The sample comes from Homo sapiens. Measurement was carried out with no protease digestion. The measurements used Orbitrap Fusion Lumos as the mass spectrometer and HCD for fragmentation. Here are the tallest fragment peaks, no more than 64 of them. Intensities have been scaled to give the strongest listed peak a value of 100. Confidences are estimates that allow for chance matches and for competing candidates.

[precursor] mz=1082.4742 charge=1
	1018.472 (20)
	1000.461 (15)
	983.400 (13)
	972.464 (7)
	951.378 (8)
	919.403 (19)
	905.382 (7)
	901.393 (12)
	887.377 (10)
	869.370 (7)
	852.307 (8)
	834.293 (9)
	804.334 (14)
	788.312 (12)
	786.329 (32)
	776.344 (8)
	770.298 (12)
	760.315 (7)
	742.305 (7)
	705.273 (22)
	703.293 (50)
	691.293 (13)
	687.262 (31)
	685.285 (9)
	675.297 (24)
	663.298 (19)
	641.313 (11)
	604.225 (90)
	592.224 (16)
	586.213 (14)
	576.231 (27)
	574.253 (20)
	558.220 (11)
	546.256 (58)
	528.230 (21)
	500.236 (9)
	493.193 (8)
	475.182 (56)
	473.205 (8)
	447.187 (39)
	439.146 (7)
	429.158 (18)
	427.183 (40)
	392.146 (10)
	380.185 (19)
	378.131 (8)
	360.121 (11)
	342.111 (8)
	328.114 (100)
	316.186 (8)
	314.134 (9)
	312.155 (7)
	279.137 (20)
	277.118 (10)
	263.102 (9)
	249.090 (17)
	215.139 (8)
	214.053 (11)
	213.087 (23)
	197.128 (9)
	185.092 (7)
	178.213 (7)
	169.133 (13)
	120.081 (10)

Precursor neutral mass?
The calculation (m/z − 1.00728) × 1 returns 1081.467 Da.

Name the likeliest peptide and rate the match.
VPDDFETM[Oxidation]L 99%

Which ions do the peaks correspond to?
120.081  immonium F
169.133  a2
197.128  b2
215.139  y2-CH4SO
279.137  y2
312.155  b3
316.186  y3-CH4SO
328.114  PDD internal
378.131  DDF internal
380.185  y3
392.146  DFE internal
427.183  b4
475.182  PDDF internal
493.193  DFET internal
546.256  a5
574.253  b5
604.225  PDDFE internal
675.297  a6
685.285  b6-H2O
703.293  b6
705.273  PDDFET internal
776.344  a7
786.329  b7-H2O
804.334  b7
887.377  b8-CH4SO
919.403  y8-CH4SO
951.378  b8
983.400  y8
1018.472  prec-CH4SO

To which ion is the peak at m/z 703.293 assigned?
It is b6 at m/z 703.293: the first 6 residues (VPDDFE), charge 1+.

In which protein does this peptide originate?
Eukaryotic translation initiation factor 3 subunit F (EIF3F, O00303), residues 319 to 327.

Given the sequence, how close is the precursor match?
m/z calculated: 1082.4711. Resulting error: +2.9 ppm.